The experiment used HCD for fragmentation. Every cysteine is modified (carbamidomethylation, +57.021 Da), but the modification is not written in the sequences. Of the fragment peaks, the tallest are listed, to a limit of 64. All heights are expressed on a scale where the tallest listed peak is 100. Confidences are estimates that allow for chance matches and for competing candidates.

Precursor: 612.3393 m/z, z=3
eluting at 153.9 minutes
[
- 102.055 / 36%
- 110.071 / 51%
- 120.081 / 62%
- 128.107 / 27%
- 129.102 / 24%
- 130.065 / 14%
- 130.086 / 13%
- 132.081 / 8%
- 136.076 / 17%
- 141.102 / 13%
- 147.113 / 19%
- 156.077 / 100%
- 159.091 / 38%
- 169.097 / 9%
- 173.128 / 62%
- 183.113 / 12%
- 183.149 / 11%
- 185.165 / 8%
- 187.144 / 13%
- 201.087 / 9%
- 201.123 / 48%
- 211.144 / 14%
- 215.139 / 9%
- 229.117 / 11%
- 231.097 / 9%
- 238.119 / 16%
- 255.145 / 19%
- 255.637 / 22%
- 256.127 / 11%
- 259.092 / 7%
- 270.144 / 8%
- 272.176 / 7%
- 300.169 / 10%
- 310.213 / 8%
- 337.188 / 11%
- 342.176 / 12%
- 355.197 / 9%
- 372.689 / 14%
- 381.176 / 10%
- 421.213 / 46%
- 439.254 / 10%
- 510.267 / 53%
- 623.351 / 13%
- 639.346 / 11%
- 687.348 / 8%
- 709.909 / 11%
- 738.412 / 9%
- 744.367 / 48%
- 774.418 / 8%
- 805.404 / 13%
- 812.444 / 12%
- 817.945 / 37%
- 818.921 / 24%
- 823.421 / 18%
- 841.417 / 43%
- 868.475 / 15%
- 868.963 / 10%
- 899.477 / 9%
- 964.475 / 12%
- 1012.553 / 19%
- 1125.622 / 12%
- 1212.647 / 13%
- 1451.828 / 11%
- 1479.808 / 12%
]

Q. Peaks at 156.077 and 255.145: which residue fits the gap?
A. The gap equals 99.068 and corresponds to valine (V), which has a residue mass of 99.068.

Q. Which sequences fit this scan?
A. VTSEVNRLLAELPASVH
How sure: 99%
Alternative assignments: nothing close

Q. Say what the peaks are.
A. y1 (156.077), a2 (173.128), y5 (510.267), immonium H (110.071), b2 (201.123), y15^2 (817.945), immonium E (102.055), y5^2 (255.637), y2 (255.145), y8 (823.421), int(PAS-H2O) (238.119), y16^2 (868.475), int(LP) (211.144), int(PA-CO) (141.102), y6 (623.351), b11 (1212.647), y3 (342.176), b2-H2O (183.113), int(PAS) (256.127), int(EV) (229.117), int(LP-CO) (183.149), y13^2 (709.909), int(PA) (169.097), b14-H2O^2 (738.412), int(AE) (201.087), int(PASV) (355.197), b3-H2O (270.144)

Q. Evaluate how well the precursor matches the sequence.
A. The deviation from the calculated m/z of 612.3389 is +0.7 ppm.

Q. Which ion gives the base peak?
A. At m/z 156.077 the ion is y1, which denotes the last residue (H), charge 1+.